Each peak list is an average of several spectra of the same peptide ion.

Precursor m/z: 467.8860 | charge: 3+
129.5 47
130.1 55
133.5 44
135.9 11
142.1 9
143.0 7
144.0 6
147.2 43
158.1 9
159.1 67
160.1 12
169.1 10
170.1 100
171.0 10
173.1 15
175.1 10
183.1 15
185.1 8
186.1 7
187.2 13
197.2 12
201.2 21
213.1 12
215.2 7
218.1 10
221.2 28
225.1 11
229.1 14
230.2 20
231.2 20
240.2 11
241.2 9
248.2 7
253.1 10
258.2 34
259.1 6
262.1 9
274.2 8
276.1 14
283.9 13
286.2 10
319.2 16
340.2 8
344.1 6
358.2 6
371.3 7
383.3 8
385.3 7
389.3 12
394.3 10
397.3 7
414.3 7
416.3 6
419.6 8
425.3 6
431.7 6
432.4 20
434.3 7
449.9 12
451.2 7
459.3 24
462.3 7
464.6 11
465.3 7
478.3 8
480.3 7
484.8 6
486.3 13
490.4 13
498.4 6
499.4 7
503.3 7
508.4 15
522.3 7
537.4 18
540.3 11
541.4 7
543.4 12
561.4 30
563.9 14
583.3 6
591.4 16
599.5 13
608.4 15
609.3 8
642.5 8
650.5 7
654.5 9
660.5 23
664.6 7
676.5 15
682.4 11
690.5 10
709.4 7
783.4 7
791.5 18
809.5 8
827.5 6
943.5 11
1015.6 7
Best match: WAESHDWTLEK
Confidence in the match: near certain
Modified residues: none; Molecular formula: C64H88N16O20; Order not fixed by the main ion series: S4-H5
Fragment matches: 147.2 is y1; 159.1 is imm. W; 230.2 is a2; 240.2 is b2-H2O; 258.2 is b2; 276.1 is y2; 371.3 is y3-H2O; 389.3 is y3; 490.4 is y4; 508.4 is y8(2+); 563.9 is b9(2+) or y9-H2O(2+); 608.4 is y10(2+); 676.5 is y5; 791.5 is y6; 1015.6 is y8

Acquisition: The analysed material came from Zea mays. How were the ions fragmented? By HCD. Expect fragment mass errors of up to 0.5 m/z.